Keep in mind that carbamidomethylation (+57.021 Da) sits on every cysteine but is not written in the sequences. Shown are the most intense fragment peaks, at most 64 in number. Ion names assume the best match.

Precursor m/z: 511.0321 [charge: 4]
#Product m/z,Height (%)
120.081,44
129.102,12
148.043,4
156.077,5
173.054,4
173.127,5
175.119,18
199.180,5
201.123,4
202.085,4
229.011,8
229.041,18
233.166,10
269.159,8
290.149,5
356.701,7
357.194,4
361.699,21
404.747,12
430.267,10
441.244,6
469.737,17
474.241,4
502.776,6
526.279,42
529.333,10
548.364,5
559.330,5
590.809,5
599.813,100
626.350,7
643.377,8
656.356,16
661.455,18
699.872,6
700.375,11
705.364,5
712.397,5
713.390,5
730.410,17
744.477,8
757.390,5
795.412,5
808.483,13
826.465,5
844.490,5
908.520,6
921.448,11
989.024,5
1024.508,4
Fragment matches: 120.081 -> imm(F), 173.127 -> internal-SL-CO, 175.119 -> y1+, 201.123 -> internal-SL, 290.149 -> y2+, 356.701 -> b7-H2O++, 357.194 -> b7-NH3++, 361.699 -> y5++, 430.267 -> b4+, 469.737 -> y7++, 526.279 -> y8++, 529.333 -> b5+, 590.809 -> y9-H2O++, 599.813 -> y9++, 626.350 -> b6-NH3+, 643.377 -> b6+, 656.356 -> y10++, 699.872 -> y11++, 705.364 -> y5-NH3+, 712.397 -> b7-H2O+, 713.390 -> b7-NH3+, 730.410 -> b7+, 826.465 -> b8-NH3+, 921.448 -> y7-NH3+
Likeliest peptide: KSTLVNSLFLTDLYRDR
Chance of being right: 0.99
Modifications: none | Formula: C91H149N25O28 | Monoisotopic mass: 2040.1004 Da | Error: -0.5 ppm | Intensity explained: 66% | Neutral mass: 2040.099 Da | Order not fixed by the main ion series: K1-L4, T11-D12, L13-R15

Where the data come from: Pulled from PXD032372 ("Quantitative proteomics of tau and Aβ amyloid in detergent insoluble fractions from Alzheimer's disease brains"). Organism: Homo sapiens. Experimental condition: material: frontal cortex; clinical group: Alzheimer's disease. Proteins were subjected to digestion with Lys-N. The peptide ions were fragmented by HCD; the mass spectrometer was Orbitrap Eclipse.